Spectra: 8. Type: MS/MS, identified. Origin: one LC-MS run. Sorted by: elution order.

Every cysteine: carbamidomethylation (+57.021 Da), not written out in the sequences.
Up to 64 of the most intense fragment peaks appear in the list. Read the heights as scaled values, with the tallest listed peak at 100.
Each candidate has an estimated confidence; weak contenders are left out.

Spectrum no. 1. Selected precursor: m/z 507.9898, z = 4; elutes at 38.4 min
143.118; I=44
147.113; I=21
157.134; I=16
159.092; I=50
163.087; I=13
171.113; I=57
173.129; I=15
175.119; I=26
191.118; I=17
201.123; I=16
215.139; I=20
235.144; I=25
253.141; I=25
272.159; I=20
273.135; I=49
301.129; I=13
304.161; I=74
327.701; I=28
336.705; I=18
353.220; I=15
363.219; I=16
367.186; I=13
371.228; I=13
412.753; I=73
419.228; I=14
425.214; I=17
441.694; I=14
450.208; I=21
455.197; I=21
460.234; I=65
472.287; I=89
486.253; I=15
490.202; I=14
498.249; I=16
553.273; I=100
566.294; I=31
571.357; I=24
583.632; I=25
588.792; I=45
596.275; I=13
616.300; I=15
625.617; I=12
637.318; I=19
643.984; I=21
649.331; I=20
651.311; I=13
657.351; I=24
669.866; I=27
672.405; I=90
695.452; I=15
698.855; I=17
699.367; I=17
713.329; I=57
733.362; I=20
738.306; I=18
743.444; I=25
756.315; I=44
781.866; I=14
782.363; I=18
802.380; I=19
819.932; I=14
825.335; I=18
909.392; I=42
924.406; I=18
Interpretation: LESHSDSPAWSLSGRDER
Assignment confidence: good
Theoretical neutral mass: 2027.9297 Da; Precursor error: +0.2 ppm; From protein: PR domain zinc finger protein 2 (PRDM2, Q13029); Protein positions: 775-792; Order taken from the database: L1-E2, S3-H4, S5-S7, S11-D16
Assigned peaks: 175.119 is y(1) | 304.161 is y(2) | 460.234 is y(8)++ | 553.273 is y(9)++ | 588.792 is y(10)++ | 637.318 is y(11)++ | 425.214 is y(11)+++ | 781.866 is y(14)++ | 596.275 is y(16)+++ | 756.315 is b(7) | 924.406 is b(9) | 738.306 is b(7)-H2O | 215.139 is a(2) | 159.092 is immonium W | 782.363 is y(14)++ 13C

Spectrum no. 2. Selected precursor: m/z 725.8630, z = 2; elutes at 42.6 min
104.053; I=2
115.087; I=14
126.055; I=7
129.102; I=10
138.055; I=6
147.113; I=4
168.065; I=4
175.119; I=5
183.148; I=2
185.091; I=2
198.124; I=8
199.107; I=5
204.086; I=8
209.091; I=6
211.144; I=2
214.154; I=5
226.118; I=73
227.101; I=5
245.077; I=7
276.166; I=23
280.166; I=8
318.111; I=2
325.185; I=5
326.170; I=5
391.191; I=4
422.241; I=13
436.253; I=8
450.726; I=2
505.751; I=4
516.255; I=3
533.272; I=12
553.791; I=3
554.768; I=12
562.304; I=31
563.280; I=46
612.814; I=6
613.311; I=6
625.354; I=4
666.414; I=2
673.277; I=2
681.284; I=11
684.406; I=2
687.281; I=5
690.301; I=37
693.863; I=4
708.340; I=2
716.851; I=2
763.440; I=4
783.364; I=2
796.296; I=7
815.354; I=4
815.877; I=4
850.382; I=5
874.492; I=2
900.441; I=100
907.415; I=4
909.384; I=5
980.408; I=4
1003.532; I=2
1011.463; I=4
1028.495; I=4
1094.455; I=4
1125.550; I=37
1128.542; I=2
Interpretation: EPVPQPLPSDDTR
Assignment confidence: firm
Theoretical neutral mass: 1449.7100 Da; Precursor error: +1.0 ppm; From protein: U4/U6.U5 tri-snRNP-associated protein 1 (SART1, O43290); Protein positions: 455-467; Order taken from the database: E1-P2, P6-L7, P8-D10
Assigned peaks: 175.119 is y(1) | 276.166 is y(2) | 391.191 is y(3) | 690.301 is y(6) | 900.441 is y(8) | 450.726 is y(8)++ | 1028.495 is y(9) | 1125.550 is y(10) | 563.280 is y(10)++ | 612.814 is y(11)++ | 227.101 is b(2) | 326.170 is b(3) | 673.277 is y(6)-NH3 | 1011.463 is y(9)-NH3 | 505.751 is y(9)-H2O++ | 554.768 is y(10)-NH3++ | 209.091 is b(2)-H2O | 533.272 is b(5)-H2O | 199.107 is a(2) | 716.851 is prec-H2O++ | 183.148 is internal-PL-CO | 185.091 is internal-PS | 198.124 is internal-PQ-CO | 211.144 is internal-PL | 226.118 is internal-PQ | 325.185 is internal-VPQ | 422.241 is internal-PVPQ | 436.253 is internal-PQPL | 613.311 is y(11)++ 13C

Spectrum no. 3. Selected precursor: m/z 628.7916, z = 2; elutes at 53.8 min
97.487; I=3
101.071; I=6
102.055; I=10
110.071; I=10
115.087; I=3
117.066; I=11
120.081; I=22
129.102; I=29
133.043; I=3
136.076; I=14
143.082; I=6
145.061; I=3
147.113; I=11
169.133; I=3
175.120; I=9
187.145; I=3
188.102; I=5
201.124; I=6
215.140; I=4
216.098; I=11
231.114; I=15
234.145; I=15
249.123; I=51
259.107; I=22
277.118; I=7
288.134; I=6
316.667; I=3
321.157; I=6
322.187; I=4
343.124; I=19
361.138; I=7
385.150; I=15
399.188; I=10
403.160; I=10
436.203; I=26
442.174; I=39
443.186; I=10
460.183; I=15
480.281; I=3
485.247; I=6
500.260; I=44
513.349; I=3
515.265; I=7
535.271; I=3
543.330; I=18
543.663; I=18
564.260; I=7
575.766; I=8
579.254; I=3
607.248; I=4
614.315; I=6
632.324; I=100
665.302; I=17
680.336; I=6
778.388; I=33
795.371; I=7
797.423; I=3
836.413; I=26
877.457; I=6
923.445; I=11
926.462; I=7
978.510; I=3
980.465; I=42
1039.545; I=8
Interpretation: EFGSGFPVSDSK
Assignment confidence: good
Lower-ranked matches: EFGSGFPVSN(deam)SK [speculative]
More than one sequence is compatible with the scan.
Theoretical neutral mass: 1255.5721 Da; Precursor error: -2.7 ppm; Order taken from the database: E1-F2, G5-F6, S9-D10
Assigned peaks under the best match: 147.113 is y(1) | 234.145 is y(2) | 436.203 is y(4) | 535.271 is y(5) | 632.324 is y(6) | 316.667 is y(6)++ | 836.413 is y(8) | 923.445 is y(9) | 980.465 is y(10) | 277.118 is b(2) | 129.102 is y(1)-H2O | 614.315 is y(6)-H2O | 259.107 is b(2)-H2O | 403.160 is b(4)-H2O | 460.183 is b(5)-H2O | 607.248 is b(6)-H2O | 102.055 is a(1) | 249.123 is a(2) | 117.066 is internal-GS-CO | 145.061 is internal-GS | 399.188 is internal-PVSD | 120.081 is immonium F

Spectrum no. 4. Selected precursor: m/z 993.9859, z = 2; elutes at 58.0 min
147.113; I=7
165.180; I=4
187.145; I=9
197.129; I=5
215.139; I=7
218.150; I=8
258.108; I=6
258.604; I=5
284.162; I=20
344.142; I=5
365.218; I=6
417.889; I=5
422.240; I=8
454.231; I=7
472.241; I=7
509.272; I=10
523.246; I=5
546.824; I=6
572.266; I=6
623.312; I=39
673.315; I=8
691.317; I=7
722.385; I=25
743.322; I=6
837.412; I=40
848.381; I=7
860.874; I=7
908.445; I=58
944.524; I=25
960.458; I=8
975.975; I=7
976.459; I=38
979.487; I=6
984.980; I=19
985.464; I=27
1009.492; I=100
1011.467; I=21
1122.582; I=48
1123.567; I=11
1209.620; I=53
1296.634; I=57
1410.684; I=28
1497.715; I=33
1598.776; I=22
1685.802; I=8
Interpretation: LTSSTSNSSLTADVNSGFAK
Assignment confidence: firm
Theoretical neutral mass: 1985.9542 Da; Precursor error: +1.5 ppm; From protein: Kinesin-like protein KIF18A (KIF18A, Q8NI77); Protein positions: 833-852; Order taken from the database: L1-T2
Assigned peaks: 147.113 is y(1) | 218.150 is y(2) | 365.218 is y(3) | 422.240 is y(4) | 509.272 is y(5) | 623.312 is y(6) | 722.385 is y(7) | 837.412 is y(8) | 908.445 is y(9) | 1009.492 is y(10) | 1122.582 is y(11) | 1209.620 is y(12) | 1296.634 is y(13) | 1410.684 is y(14) | 1497.715 is y(15) | 1598.776 is y(16) | 1685.802 is y(17) | 215.139 is b(2) | 691.317 is b(7) | 197.129 is b(2)-H2O | 284.162 is b(3)-H2O | 472.241 is b(5)-H2O | 673.315 is b(7)-H2O | 960.458 is b(10)-H2O | 187.145 is a(2) | 984.980 is prec-H2O++ | 985.464 is prec-NH3++

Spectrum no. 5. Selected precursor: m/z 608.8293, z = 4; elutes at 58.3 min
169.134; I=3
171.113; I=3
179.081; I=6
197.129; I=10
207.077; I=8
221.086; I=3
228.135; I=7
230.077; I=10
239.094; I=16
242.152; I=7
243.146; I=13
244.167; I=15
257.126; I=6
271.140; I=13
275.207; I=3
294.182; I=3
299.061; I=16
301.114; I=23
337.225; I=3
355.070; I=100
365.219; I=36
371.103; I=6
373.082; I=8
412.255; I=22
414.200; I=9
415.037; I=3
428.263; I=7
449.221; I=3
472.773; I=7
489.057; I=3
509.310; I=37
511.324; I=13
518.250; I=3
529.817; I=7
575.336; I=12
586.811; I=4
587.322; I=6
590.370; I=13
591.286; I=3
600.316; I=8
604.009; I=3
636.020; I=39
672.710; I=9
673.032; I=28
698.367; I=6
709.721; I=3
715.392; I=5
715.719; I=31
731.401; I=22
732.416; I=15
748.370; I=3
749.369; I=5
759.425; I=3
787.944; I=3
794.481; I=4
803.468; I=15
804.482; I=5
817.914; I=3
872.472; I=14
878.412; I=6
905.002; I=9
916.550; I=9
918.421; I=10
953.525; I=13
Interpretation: (carb)-GGLQQPPHLPAGPHAHSPVPPGIK
Assignment confidence: good
Theoretical neutral mass: 2431.2873 Da; Precursor error: +0.3 ppm; From protein: RNA-binding protein 33 (RBM33, Q96EV2); Protein positions: 1029-1052; Order taken from the database: G1-L3, P7-H8, P10-H16, S17-V19, P20-K24
Assigned peaks: 511.324 is y(5) | 794.481 is y(8) | 731.401 is y(15)++ | 787.944 is y(16)++ | 905.002 is y(18)++ | 953.525 is y(19)++ | 636.020 is y(19)+++ | 271.140 is b(3) | 243.146 is a(3)

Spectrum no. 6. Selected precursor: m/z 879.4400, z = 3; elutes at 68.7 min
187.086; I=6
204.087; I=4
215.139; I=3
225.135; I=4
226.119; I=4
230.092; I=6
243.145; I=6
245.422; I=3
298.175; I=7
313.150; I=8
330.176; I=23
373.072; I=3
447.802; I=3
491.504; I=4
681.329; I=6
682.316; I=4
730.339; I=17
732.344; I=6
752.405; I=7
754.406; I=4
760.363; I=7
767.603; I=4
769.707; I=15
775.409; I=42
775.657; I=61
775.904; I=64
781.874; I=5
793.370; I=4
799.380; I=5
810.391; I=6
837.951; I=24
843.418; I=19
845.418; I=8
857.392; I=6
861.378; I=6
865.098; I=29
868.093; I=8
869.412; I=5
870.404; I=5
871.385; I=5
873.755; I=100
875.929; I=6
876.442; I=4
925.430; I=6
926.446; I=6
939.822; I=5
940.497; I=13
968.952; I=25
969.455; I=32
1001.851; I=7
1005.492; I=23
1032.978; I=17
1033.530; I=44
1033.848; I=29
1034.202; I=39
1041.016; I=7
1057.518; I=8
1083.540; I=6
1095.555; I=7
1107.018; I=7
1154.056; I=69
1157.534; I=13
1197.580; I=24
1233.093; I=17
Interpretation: (carb)-KASPEAASTPRDPIDVDLPEEAER
Assignment confidence: good
Theoretical neutral mass: 2635.2726 Da; Precursor error: +9.7 ppm; From protein: Protein PML (PML, P29590); Protein positions: 401-424; Order taken from the database: P4-E5, A7-S8, P10-D15, V16-D17, P19-R24
Assigned peaks: 730.339 is y(6) | 843.418 is y(7) | 1057.518 is y(9) | 875.929 is y(15)++ | 926.446 is y(16)++ | 1005.492 is y(18)++ | 1041.016 is y(19)++ | 1154.056 is y(21)++ | 769.707 is y(21)+++ | 1197.580 is y(22)++ | 1233.093 is y(23)++ | 243.145 is b(2) | 330.176 is b(3) | 225.135 is b(2)-H2O | 226.119 is b(2)-NH3 | 313.150 is b(3)-NH3 | 681.329 is b(7)-NH3 | 869.412 is b(9)-NH3 | 781.874 is b(15)-NH3++ | 873.755 is prec-NH3+++

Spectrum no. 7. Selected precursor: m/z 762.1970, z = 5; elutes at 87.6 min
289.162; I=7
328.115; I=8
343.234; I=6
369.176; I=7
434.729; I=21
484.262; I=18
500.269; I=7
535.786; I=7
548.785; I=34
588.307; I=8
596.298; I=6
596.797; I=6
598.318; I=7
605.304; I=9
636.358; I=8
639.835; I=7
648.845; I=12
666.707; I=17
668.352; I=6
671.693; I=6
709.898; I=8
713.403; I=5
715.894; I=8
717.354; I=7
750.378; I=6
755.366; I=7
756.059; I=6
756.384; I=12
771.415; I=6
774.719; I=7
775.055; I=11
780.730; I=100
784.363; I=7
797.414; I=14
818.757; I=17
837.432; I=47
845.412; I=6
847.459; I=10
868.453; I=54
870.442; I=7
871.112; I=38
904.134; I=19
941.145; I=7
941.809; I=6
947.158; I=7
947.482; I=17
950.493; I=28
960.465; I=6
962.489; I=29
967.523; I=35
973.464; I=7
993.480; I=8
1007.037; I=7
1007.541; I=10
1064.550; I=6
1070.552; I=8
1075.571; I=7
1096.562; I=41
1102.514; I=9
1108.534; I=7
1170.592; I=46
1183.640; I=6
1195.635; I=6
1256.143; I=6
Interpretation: LIRDSPDAVEVTGLPDDIPFRNPNTYDIHRLEK selected as M+1
Assignment confidence: good
Theoretical neutral mass: 3804.9435 Da; From protein: General transcription factor II-I repeat domain-containing protein 1 (GTF2IRD1, Q9UHL9); Protein positions: 830-862; Order taken from the database: L1-D7, G13-L14, P15-D16, P19-R21, N22-K33
Assigned peaks: 750.378 is y(12)++ | 950.493 is y(15)++ | 1007.037 is y(16)++ | 671.693 is y(16)+++ | 1064.550 is y(17)++ | 1170.592 is y(19)++ | 780.730 is y(19)+++ | 837.432 is y(21)+++ | 871.112 is y(22)+++ | 904.134 is y(23)+++ | 947.158 is y(24)+++ | 797.414 is b(7) | 868.453 is b(8) | 434.729 is b(8)++ | 967.523 is b(9) | 484.262 is b(9)++ | 1096.562 is b(10) | 548.785 is b(10)++ | 1195.635 is b(11) | 598.318 is b(11)++ | 648.845 is b(12)++ | 639.835 is b(12)-H2O++ | 668.352 is b(13)-H2O++ | 328.115 is internal-PDD | 1007.541 is y(16)++ 13C

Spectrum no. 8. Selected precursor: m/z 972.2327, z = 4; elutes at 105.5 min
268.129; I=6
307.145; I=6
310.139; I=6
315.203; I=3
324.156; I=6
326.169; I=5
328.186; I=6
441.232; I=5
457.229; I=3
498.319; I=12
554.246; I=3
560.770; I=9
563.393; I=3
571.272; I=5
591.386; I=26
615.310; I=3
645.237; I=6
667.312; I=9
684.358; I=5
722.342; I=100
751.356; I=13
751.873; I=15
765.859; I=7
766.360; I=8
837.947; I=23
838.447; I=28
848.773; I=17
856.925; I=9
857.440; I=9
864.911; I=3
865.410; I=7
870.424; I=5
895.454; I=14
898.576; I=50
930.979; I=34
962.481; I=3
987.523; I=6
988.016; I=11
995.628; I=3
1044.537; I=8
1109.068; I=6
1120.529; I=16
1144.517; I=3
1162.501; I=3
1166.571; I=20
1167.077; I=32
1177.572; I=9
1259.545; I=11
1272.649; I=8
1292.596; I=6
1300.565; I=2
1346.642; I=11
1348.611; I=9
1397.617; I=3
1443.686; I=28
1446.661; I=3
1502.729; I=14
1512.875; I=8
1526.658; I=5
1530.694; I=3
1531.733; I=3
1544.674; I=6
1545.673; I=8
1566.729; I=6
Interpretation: APVPLLPPLPPPPPEPESSEDPTSPPEPQDLSSSVCK selected as M+1
Assignment confidence: good
Theoretical neutral mass: 3883.9078 Da; From protein: Methyl-CpG-binding protein 2 (MECP2, P51608); Protein positions: 378-414; Order taken from the database: A1-L6, P7-L9, P13-E15, P16-D21, P22-T23, P26-E27, P28-L31, S32-V35, C36-K37
Assigned peaks: 307.145 is y(2) | 667.312 is y(6) | 1120.529 is y(10) | 560.770 is y(10)++ | 1346.642 is y(12) | 1443.686 is y(13) | 722.342 is y(13)++ | 1530.694 is y(14) | 765.859 is y(14)++ | 864.911 is y(16)++ | 1348.611 is y(25)++ | 591.386 is b(6) | 898.576 is b(9) | 995.628 is b(10) | 1512.875 is b(15) | 563.393 is a(6) | 324.156 is internal-PPE | 615.310 is internal-PPPPPE | 645.237 is internal-PESSED | 766.360 is y(14)++ 13C | 865.410 is y(16)++ 13C

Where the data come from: Material from Homo sapiens was analysed. Sample conditions: strain: U2OS; treatment: hydroxyurea; time: 24 h; extract: His10-SUMO-2 conjugate purification (denaturing). The proteins underwent trypsin digestion. Ion dissociation was performed by HCD.